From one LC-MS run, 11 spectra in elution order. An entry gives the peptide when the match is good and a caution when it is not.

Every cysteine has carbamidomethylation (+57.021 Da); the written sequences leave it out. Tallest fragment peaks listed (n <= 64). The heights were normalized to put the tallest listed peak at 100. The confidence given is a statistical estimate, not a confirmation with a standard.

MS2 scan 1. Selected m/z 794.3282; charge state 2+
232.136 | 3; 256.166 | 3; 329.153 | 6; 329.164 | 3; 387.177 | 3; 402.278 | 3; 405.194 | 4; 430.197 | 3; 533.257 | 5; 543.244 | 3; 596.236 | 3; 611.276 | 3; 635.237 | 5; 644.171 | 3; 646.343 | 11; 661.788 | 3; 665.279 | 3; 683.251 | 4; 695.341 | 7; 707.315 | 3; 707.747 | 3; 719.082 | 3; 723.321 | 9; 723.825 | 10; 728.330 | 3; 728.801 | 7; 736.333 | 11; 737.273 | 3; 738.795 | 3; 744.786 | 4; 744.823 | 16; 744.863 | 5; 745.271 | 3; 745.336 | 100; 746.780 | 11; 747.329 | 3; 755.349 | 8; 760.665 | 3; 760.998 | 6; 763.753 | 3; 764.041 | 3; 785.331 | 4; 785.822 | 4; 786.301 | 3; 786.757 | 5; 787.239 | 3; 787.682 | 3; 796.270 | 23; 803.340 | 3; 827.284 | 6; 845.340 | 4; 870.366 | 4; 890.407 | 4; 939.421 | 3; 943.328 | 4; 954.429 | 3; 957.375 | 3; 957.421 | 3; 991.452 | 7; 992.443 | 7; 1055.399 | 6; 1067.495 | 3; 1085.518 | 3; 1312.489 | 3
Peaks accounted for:
405.194: y3 +EEK
533.257: y4 +Q
646.343: y5 +I
890.407: y7 +ED
991.452: y8 +T
329.153: b3 +RGD
430.197: b4 +T
827.284: b7 +S[Phospho]TE
1055.399: b9 +DI
1312.489: b11 +QE
387.177: y3-H2O
707.747: y12-NH3^2
957.421: b9-H3PO4
543.244: b10-H3PO4^2
745.336: p-H3PO4^2
785.331: p-H2O^2
785.822: p-NH3^2
Proposed peptides:
1) RGDTS[Phospho]TEDIQEEK 0.90
2) RGDT[Phospho]STEDIQEEK 0.05
Localization is not certain.
Backbone bonds with an ion: 9 of 12
Protein: C-myc promoter-binding protein (DENND4A, Q7Z401)

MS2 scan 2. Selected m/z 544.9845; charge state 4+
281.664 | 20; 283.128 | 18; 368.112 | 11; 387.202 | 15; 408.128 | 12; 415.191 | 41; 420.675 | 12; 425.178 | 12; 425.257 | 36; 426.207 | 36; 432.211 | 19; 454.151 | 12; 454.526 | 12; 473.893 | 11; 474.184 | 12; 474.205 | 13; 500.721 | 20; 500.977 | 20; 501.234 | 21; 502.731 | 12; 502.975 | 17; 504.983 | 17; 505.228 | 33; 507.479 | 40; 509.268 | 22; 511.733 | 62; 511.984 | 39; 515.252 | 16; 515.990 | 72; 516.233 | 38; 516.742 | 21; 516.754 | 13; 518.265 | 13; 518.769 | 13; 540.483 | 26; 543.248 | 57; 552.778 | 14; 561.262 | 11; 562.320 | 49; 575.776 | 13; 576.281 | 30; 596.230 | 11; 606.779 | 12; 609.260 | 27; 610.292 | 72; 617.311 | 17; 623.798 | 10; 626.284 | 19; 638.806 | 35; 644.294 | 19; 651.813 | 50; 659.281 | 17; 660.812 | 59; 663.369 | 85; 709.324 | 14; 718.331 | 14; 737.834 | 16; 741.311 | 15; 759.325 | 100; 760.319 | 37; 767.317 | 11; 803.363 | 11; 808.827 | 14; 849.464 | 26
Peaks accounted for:
425.257: y3 +HIR
562.320: y4 +H
281.664: y4^2
663.369: y5 +T
849.464: y7 +SV
518.265: y9^2 +GE
575.776: y10^2 +D
659.281: y11^2 +S[Phospho]
767.317: y13^2 +DT
415.191: b3 +REE
543.248: b4 +Q
644.294: b5 +T
759.325: b6 +D
509.268: y9-H2O^2
610.292: y11-H3PO4^2
660.812: y12-H3PO4^2
718.331: y13-H3PO4^2
808.827: y14-H2O^2
626.284: b5-H2O
741.311: b6-H2O
387.202: a3
515.252: a4
540.483: p-H2O^4
474.184: int. EQTD
518.769: y9^2+i
Proposed peptides:
1) REEQTDTS[Phospho]DGESVTHHIR 0.90
2) REEQTDTSDGES[Phospho]VTHHIR 0.05
Localization is not certain.
Backbone bonds with an ion: 11 of 17
Protein: Guanine nucleotide-binding protein-like 1 (GNL1, P36915)

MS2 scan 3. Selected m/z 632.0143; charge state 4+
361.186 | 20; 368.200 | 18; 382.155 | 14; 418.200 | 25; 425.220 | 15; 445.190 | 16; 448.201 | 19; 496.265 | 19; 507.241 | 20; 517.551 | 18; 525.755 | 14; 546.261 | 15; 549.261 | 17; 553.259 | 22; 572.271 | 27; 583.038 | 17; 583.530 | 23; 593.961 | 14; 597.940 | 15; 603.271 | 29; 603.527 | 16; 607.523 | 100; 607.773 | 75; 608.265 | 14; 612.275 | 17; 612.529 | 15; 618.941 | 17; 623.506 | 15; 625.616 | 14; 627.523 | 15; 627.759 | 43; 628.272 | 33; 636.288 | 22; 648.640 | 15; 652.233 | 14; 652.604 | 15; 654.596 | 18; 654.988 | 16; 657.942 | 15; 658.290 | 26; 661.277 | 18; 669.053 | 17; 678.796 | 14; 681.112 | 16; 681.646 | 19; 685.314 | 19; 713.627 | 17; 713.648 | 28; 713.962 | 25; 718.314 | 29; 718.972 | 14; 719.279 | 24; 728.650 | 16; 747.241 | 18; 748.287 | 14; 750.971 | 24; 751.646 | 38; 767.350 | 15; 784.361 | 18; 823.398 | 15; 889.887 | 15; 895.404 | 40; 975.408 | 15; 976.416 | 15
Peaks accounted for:
361.186: y3 +EGR
418.200: y4 +G
546.261: y5 +Q
895.404: y8 +PDH
448.201: y8^2
719.279: y12^2
517.551: y13^3 +L
625.616: y16^3 +PLN
713.627: y18^3 +PS[Phospho]
748.287: b6
975.408: b8 +LN
553.259: b5-H3PO4
607.523: p-H3PO4^4
627.523: p-H2O^4
627.759: p-NH3^4
607.773: p-H3PO4^4+i
713.962: y18^3+i
976.416: b8+i
Proposed peptides:
1) KEEPS[Phospho]PLNLSHHT[Phospho]PDHQGEGR 0.55
2) KEEPS[Phospho]PLNLS[Phospho]HHTPDHQGEGR 0.30
Localization is not certain.
Protein: Ataxin-1-like (ATXN1L, P0C7T5)

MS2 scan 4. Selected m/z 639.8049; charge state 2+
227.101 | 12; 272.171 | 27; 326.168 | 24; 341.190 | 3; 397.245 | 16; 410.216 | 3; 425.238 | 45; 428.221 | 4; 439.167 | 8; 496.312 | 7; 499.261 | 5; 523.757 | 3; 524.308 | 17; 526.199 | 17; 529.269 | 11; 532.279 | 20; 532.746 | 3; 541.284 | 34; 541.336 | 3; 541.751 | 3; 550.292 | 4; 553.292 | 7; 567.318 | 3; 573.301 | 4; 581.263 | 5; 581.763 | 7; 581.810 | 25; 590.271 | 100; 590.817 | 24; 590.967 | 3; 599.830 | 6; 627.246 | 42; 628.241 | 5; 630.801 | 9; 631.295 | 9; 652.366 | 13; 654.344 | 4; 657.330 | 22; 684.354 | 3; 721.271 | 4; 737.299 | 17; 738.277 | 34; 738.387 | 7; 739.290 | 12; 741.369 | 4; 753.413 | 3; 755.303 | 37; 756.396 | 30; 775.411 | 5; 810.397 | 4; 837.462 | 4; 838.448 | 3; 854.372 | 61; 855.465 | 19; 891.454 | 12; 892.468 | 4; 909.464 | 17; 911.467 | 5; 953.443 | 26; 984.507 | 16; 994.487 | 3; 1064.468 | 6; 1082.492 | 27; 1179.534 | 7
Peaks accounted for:
272.171: y2 +PR
439.167: y3 +S[Phospho]
526.199: y4 +S
627.246: y5 +T
755.303: y6 +Q
854.372: y7 +V
953.443: y8 +V
1082.492: y9 +E
541.751: y9^2
1179.534: y10 +P
590.271: y10^2
326.168: b3 +VPE
425.238: b4 +V
524.308: b5 +V
652.366: b6 +Q
753.413: b7 +T
341.190: y3-H3PO4
428.221: y4-H3PO4
529.269: y5-H3PO4
657.330: y6-H3PO4
737.299: y6-H2O
738.277: y6-NH3
756.396: y7-H3PO4
855.465: y8-H3PO4
984.507: y9-H3PO4
1064.468: y9-H2O
532.746: y9-H2O^2
541.284: y10-H3PO4^2
581.263: y10-H2O^2
581.763: y10-NH3^2
909.464: b9-H3PO4
397.245: a4
496.312: a5
590.817: p-H3PO4^2
630.801: p-H2O^2
631.295: p-NH3^2
227.101: int. PE
553.292: int. PEVVQ
654.344: int. PEVVQT
Proposed peptides:
1) VPEVVQTSS[Phospho]PR 0.99
Backbone bonds with an ion: 9 of 10
Protein: Paralemmin-3 (PALM3, A6NDB9)

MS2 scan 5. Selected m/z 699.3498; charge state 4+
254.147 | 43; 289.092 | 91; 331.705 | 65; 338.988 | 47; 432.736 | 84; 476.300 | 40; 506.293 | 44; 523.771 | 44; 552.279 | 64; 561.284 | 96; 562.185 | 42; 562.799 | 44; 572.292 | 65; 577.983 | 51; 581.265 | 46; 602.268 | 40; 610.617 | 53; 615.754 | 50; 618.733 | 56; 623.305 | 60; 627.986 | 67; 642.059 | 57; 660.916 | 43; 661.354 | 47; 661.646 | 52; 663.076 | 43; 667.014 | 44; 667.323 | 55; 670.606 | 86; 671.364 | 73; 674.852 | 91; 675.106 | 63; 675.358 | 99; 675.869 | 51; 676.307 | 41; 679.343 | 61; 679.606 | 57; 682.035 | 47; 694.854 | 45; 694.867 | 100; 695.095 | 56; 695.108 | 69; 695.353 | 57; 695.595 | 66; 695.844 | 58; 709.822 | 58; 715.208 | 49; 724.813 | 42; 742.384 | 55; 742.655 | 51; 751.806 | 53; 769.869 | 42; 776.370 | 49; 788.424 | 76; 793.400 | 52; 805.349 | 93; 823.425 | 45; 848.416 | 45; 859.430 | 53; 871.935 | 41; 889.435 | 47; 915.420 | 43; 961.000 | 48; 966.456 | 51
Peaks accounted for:
788.424: y15^2
623.305: b17^3
523.771: y10-H2O^2
823.425: y16-NH3^2
961.000: y19-NH3^2
561.284: b11-H3PO4^2
674.852: p-H3PO4^4
694.854: p-H2O^4
695.095: p-NH3^4
675.106: p-H3PO4^4+i
675.358: p-H3PO4^4+2i
695.108: p-H2O^4+i
695.353: p-H2O^4+2i
Proposed peptides:
1) S[Phospho]VRPIHSSTSSPTISIHEVGHTGVTK 0.20
2) SVRPIHSSTSS[Phospho]PTISIHEVGHTGVTK 0.15
Localization is not certain.

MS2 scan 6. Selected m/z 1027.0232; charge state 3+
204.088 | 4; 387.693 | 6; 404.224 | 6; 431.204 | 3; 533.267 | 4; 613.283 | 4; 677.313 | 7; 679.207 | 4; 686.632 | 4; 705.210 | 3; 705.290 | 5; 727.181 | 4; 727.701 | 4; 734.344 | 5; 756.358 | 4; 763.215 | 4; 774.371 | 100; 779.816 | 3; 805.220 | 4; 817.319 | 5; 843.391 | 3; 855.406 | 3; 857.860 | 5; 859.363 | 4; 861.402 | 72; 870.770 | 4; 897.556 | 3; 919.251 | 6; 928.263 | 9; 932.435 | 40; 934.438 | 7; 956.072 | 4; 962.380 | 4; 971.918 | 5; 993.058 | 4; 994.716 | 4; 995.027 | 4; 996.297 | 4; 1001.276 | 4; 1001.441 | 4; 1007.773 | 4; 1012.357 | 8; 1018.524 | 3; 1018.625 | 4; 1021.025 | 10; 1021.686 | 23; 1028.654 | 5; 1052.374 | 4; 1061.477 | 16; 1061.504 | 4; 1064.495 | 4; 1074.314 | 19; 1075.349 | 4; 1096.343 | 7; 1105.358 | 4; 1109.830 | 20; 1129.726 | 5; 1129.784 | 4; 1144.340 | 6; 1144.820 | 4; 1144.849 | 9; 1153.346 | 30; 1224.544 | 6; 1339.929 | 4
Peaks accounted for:
404.224: y3 +TQR
533.267: y4 +E
677.313: y6 +GS
774.371: y7 +P
387.693: y7^2
861.402: y8 +S
431.204: y8^2
932.435: y9 +A
1061.477: y10 +E
1224.544: y11 +Y
928.263: b15^2
1074.314: b17^2 +YE
1109.830: b18^2 +A
1153.346: b19^2 +S
756.358: y7-H2O
843.391: y8-H2O
705.290: y13-NH3^2
919.251: b15-H2O^2
1001.276: b16-NH3^2
1144.340: b19-H2O^2
1021.025: p-H2O^3
1144.849: b19-H2O^2+i
Proposed peptides:
1) HDYDDS[Phospho]SEEQS[Phospho]AEDSYEASPGSETQR 0.20
2) HDYDDSS[Phospho]EEQS[Phospho]AEDSYEASPGSETQR 0.20
3) HDYDDSSEEQS[Phospho]AEDS[Phospho]YEASPGSETQR 0.10
4) HDY[Phospho]DDSSEEQS[Phospho]AEDSYEASPGSETQR 0.10
Localization is not certain.

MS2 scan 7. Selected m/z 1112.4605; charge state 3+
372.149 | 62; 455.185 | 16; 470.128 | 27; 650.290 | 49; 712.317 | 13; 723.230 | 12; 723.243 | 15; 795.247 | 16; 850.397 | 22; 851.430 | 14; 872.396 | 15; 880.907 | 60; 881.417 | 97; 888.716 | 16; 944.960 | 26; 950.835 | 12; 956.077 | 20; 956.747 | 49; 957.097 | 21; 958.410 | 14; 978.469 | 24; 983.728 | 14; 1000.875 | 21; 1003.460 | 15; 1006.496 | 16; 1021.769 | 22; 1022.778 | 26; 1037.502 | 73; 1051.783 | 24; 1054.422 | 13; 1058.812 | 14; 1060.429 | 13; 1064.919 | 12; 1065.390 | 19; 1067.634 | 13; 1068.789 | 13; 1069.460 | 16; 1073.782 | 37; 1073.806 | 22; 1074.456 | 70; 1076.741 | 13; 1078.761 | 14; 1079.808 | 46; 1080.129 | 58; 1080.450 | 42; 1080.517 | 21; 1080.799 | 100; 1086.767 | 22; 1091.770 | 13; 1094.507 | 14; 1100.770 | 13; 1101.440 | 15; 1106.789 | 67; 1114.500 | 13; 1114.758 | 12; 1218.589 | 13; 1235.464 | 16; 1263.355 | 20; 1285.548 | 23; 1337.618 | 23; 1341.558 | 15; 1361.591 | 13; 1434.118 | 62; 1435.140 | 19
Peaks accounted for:
650.290: y5
850.397: y7 +SL
978.469: y8 +Q
880.907: y17^2
944.960: y18^2 +K
1094.507: y21^2 +DPS
1341.558: y25^2
470.128: b4
1263.355: b11
950.835: b18^2
1064.919: b20^2 +VE
872.396: y17-NH3^2
372.149: b4-H3PO4
723.230: b7-H2O
1079.808: p-H3PO4^3
1106.789: p-NH3^3
Proposed peptides:
1) S[Phospho]SSQPSSCCSDPSKPGGNVEGATQSLAEQM[Oxidation]R 0.50
2) SS[Phospho]SQPSSCCSDPSKPGGNVEGATQSLAEQM[Oxidation]R 0.20
3) SSS[Phospho]QPSSCCSDPSKPGGNVEGATQSLAEQM[Oxidation]R 0.15
Localization is not certain.
Protein: Sequestosome-1 (SQSTM1, Q13501)

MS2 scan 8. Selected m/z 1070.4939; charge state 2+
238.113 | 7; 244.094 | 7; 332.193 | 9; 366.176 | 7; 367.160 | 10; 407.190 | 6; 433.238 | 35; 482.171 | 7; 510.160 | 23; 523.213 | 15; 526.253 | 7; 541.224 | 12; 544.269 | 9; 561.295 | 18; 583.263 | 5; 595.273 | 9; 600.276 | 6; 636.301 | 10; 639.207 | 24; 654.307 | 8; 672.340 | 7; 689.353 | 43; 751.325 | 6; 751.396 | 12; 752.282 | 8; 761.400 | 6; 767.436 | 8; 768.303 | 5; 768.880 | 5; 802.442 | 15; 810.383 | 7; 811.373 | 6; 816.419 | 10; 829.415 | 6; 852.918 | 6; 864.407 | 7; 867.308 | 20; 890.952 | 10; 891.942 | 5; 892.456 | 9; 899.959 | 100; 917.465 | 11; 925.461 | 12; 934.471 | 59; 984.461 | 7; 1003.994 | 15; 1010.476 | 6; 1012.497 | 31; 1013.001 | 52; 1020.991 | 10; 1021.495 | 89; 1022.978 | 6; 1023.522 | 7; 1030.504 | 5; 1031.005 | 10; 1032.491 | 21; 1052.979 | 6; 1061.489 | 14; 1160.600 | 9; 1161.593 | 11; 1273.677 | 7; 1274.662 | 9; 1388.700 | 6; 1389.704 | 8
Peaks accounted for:
332.193: y3 +QGK
433.238: y4 +T
561.295: y5 +Q
689.353: y6 +Q
802.442: y7 +L
917.465: y8 +D
1032.491: y9 +D
1160.600: y10 +K
1273.677: y11 +L
1388.700: y12 +D
751.396: y13^2 +L
899.959: y16^2 +PAE
510.160: b5
639.207: b6 +E
752.282: b7 +L
867.308: b8 +D
544.269: y5-NH3
672.340: y6-NH3
890.952: y16-H2O^2
934.471: y17-H3PO4^2
244.094: b3-H3PO4
541.224: b6-H3PO4
654.307: b7-H3PO4
1021.495: p-H3PO4^2
1061.489: p-H2O^2
526.253: int. PAELD
1389.704: y12+i
Proposed peptides:
1) SSS[Phospho]PAELDLKDDLQQTQGK 0.90
Backbone bonds with an ion: 13 of 18
Protein: Ral GTPase-activating protein subunit alpha-2 (RALGAPA2, Q2PPJ7)

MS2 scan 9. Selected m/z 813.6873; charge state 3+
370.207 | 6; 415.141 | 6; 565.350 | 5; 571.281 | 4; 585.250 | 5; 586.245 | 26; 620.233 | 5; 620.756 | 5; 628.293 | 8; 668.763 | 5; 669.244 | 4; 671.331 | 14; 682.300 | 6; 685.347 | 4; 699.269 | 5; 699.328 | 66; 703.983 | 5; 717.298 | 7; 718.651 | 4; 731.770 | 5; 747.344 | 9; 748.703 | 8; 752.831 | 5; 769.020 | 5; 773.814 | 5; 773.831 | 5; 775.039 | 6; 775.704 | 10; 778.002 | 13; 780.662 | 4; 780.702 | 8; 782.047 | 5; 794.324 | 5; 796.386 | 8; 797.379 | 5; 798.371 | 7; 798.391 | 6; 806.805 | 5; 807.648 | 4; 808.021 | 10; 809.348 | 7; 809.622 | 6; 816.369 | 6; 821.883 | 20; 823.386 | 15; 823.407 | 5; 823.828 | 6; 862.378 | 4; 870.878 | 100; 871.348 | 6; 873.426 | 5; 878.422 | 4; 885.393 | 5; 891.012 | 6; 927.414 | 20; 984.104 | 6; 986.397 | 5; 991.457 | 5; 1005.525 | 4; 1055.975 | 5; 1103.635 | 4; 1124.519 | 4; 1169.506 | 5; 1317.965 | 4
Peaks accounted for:
1169.506: y10
585.250: y10^2
668.763: y11^2 +S[Phospho]
773.831: y13^2 +PL
870.878: y15^2 +PP
927.414: y16^2 +L
991.457: y17^2 +Q
703.983: y18^3 +Q
586.245: b5
699.328: b6 +L
796.386: b7 +P
871.348: y7-NH3
821.883: y15-H3PO4^2
862.378: y15-NH3^2
878.422: y16-H3PO4^2
682.300: b6-NH3
671.331: a6
808.021: p-NH3^3
370.207: int. QQL
Proposed peptides:
1) AEEQQLPPPLS[Phospho]PPSPST[Phospho]PNHR 0.35
2) AEEQQLPPPLS[Phospho]PPS[Phospho]PSTPNHR 0.30
3) AEEQQLPPPLS[Phospho]PPSPS[Phospho]TPNHR 0.25
Localization is not certain.
Protein: Myosin phosphatase Rho-interacting protein (MPRIP, Q6WCQ1)

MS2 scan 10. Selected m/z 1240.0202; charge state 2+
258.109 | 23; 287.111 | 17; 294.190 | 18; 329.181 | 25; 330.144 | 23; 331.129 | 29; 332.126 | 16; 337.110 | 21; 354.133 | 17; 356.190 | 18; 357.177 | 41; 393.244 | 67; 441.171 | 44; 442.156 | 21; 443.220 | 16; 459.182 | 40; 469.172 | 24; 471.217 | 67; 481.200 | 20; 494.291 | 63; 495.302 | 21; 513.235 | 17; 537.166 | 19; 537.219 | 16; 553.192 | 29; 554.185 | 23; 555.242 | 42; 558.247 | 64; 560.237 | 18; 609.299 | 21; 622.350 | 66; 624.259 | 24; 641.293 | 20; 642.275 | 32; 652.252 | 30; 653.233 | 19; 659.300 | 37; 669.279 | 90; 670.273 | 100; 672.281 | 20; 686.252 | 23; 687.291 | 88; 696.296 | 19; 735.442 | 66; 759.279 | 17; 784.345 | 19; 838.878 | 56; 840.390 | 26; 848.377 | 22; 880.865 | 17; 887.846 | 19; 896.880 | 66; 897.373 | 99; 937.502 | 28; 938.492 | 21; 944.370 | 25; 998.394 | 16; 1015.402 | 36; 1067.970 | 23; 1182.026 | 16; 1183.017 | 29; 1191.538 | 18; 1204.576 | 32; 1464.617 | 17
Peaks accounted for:
393.244: y3 +VFK
494.291: y4 +T
622.350: y5 +Q
735.442: y6 +L
937.502: y8 +SD
1464.617: y13
896.880: y16^2 +PCA
357.177: b3 +VEQ
471.217: b4 +N
558.247: b5 +S
687.291: b6 +E
784.345: b7 +P
944.370: b8 +C
1015.402: b9 +A
669.279: b6-H2O
670.273: b6-NH3
998.394: b9-NH3
329.181: a3
443.220: a4
659.300: a6
258.109: int. EQ
459.182: int. EQNS
Proposed peptides:
1) VEQNSEPCAGSSS[Phospho]ESDLQTVFK 0.40
2) VEQNSEPCAGSS[Phospho]SESDLQTVFK 0.30
3) VEQNSEPCAGS[Phospho]SSESDLQTVFK 0.20
4) VEQNSEPCAGSSSES[Phospho]DLQTVFK 0.05
Localization is not certain.
Protein: Putative E3 ubiquitin-protein ligase UBR7 (UBR7, Q8N806)

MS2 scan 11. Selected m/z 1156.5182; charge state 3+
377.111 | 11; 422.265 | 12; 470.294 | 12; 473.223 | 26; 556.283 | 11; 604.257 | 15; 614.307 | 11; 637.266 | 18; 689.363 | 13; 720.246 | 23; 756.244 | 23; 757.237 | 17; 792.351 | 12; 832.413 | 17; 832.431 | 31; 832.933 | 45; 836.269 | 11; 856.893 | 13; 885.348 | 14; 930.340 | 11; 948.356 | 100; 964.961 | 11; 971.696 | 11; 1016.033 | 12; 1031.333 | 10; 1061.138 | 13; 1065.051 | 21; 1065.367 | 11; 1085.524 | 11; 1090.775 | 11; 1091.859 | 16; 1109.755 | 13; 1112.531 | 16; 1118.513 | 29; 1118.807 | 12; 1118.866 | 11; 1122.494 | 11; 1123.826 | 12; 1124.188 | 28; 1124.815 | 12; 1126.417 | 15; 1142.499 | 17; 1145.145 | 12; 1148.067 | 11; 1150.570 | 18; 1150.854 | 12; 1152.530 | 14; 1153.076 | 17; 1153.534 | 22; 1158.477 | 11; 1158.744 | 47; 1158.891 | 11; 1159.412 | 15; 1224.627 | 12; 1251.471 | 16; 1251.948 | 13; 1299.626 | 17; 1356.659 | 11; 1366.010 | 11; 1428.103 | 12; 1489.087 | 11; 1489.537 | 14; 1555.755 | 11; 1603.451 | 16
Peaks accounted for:
756.244: y6
614.307: b6
832.431: b16^2
1299.626: b24^2
1356.659: b25^2 +N
1489.537: y12-H2O
1065.051: b21-H3PO4^2
1150.854: p-NH3^3
832.933: b16^2+i
Proposed peptides:
1) KSPSDVKPLPSPDTDVPLSS[Phospho]VEIENPETS[Phospho]DQ 0.20
2) KSPSDVKPLPSPDTDVPLS[Phospho]SVEIENPETS[Phospho]DQ 0.20
3) KSPSDVKPLPSPDTDVPLSS[Phospho]VEIENPET[Phospho]SDQ 0.05
4) KSPSDVKPLPSPDTDVPLS[Phospho]SVEIENPET[Phospho]SDQ 0.05
Localization is not certain.

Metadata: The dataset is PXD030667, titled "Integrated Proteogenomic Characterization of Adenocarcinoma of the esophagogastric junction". Taxonomy: Homo sapiens. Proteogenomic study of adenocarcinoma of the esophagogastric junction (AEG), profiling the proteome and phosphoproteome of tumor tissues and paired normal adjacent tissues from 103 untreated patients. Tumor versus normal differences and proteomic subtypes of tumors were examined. Enzyme used for proteolysis: trypsin. The instrument in this experiment was autoflex.